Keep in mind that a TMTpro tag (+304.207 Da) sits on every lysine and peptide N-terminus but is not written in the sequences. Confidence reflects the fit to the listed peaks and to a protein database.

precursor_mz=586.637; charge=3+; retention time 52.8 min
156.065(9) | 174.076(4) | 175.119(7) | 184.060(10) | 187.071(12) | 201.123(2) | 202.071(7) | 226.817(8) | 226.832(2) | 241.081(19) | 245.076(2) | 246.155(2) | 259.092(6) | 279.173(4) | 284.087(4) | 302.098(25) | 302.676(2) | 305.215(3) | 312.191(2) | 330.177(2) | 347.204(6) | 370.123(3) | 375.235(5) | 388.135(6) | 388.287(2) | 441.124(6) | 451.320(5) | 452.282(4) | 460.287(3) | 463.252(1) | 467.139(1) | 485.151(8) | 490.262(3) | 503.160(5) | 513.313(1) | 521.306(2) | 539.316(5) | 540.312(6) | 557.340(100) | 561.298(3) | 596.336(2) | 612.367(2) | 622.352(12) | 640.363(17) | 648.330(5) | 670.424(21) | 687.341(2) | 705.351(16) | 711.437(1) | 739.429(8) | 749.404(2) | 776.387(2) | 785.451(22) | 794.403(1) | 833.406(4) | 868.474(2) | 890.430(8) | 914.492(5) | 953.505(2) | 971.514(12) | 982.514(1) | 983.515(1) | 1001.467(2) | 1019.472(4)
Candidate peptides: {"FSTVQ[Deamidated]GGAGSADTVR": 0.99}
Elemental formula: C68[13C]7H121N19[15N]2O27
Explained intensity: 26%
Backbone bonds with an ion: 13 of 14
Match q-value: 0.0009
Observed mass: 1756.889 Da
Residues whose order the peaks leave open: T13-V14
Assignments: {"175.119": "y1", "305.215": "cleaved tag", "375.235": "y3", "452.282": "b1", "490.262": "y4", "521.306": "b2-H2O", "539.316": "b2", "561.298": "y5", "612.367": "a3", "622.352": "b3-H2O", "640.363": "b3", "648.330": "y6", "687.341": "y7-H2O", "705.351": "y7", "711.437": "a4", "739.429": "b4", "776.387": "y8", "833.406": "y9", "868.474": "b5", "890.430": "y10", "982.514": "b7", "983.515": "b7 isotope", "1001.467": "y11-H2O", "1019.472": "y11"}

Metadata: Protease: trypsin. The experiment used Orbitrap Fusion Lumos as its mass spectrometer.